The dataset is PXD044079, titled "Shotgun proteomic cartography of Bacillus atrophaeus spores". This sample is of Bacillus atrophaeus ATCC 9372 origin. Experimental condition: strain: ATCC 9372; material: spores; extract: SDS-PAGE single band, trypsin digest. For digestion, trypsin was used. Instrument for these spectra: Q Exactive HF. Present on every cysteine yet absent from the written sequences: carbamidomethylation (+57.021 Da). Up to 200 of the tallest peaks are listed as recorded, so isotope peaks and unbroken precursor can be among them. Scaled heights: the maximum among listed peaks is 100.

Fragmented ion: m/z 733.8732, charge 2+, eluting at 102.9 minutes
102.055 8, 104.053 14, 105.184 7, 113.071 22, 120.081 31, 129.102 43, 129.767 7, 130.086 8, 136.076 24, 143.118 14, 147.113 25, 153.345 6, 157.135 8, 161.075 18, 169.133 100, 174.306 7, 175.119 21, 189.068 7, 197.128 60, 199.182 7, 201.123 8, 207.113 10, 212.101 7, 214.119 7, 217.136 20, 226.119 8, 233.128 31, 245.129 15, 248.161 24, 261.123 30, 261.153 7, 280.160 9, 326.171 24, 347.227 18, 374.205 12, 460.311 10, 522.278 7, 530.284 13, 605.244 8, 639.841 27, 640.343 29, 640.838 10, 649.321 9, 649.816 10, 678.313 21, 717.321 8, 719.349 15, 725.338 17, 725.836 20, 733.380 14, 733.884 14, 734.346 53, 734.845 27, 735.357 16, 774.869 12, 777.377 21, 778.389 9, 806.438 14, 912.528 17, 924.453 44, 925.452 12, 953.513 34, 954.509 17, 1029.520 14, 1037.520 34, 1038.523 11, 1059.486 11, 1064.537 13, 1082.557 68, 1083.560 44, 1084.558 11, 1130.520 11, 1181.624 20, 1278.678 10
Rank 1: GMPVEFNTMIVTK - 99%
Molecular formula: C65H107N15O19S2 | Theoretical neutral mass: 1465.7309 Da | Error: +0.6 ppm | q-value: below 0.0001 | Measured neutral mass: 1465.732 Da
Fragment ions:
- 102.055: immonium E
- 104.053: immonium M
- 120.081: immonium F
- 129.102: y1-H2O
- 130.086: y1-NH3
- 147.113: y1
- 161.075: a2
- 189.068: b2
- 248.161: y2
- 326.171: int PVE
- 347.227: y3
- 460.311: y4
- 639.841: y11++
- 640.343: y11++ 13C
- 806.438: y7
- 953.513: y8
- 954.509: y8 13C
- 1064.537: y9-H2O
- 1082.557: y9
- 1083.560: y9 13C
- 1084.558: y9 13C2
- 1181.624: y10
- 1278.678: y11